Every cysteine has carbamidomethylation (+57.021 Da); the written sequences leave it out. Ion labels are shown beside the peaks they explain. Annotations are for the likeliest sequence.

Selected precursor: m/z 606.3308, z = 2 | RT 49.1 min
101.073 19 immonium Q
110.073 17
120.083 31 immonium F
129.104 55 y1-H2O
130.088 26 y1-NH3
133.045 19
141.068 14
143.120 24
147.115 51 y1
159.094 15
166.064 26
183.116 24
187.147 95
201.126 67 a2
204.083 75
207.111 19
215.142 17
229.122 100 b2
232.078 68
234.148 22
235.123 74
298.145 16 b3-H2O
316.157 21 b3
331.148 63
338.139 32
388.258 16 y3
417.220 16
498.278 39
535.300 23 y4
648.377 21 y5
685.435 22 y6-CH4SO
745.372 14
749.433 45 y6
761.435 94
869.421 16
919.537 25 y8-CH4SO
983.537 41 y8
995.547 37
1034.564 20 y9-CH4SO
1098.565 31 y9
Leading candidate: IDSFTIM[Oxidation]LQK
Estimated confidence: 0.99
Could also be: n/a
Chemical formula: C54H90N12O17S
Calculated mass: 1210.6268 Da
Mass error: +16.7 ppm
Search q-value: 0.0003
Residues the ladder does not order: L8-Q9

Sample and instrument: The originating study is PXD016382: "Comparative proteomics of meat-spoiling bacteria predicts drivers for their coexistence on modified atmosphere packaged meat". Sample details: material: bacterial cells; medium: meat simulation medium; time: exponential growth phase. Peptides were produced with trypsin as the protease. Measured on Q Exactive HF-X (HCD).